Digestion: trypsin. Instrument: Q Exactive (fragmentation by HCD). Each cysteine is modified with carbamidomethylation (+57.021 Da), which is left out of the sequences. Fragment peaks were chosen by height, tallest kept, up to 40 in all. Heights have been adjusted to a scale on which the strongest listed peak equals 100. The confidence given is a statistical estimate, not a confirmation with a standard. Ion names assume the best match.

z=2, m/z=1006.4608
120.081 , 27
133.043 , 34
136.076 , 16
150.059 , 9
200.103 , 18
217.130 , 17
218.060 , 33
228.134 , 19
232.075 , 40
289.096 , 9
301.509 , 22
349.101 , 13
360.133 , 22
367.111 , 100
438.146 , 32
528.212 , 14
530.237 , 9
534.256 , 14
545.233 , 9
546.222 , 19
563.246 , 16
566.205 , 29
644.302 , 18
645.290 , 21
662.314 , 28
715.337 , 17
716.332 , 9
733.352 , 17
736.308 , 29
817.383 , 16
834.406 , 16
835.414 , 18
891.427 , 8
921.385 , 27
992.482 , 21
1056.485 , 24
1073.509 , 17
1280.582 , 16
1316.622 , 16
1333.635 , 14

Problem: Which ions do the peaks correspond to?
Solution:
| m/z | ion |
|---|---|
| 120.081 | imm F |
| 133.043 | imm C(cam) |
| 150.059 | y1 |
| 200.103 | b2 |
| 218.060 | internal CG |
| 228.134 | internal GLG |
| 232.075 | internal AC |
| 289.096 | internal ACG |
| 349.101 | y3-H2O |
| 360.133 | internal GAAC |
| 367.111 | y3 |
| 438.146 | y4 |
| 545.233 | b5-H2O |
| 546.222 | b5-NH3 |
| 563.246 | b5 |
| 566.205 | y6 |
| 644.302 | b6-H2O |
| 645.290 | b6-NH3 |
| 662.314 | b6 |
| 715.337 | b7-H2O |
| 716.332 | b7-NH3 |
| 733.352 | b7 |
| 736.308 | y8 |
| 817.383 | b8-NH3 |
| 834.406 | b8 |
| 891.427 | b9 |
| 921.385 | y10 |
| 1073.509 | b11-H2O |
| 1316.622 | b14-NH3 |
| 1333.635 | b14 |

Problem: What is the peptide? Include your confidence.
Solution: QAFTDVATGSLGQGLGAACGM
Conf.: 0.99

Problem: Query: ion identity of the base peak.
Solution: The peak at m/z 367.111 is y3: the last 3 residues (CGM), charge 1+.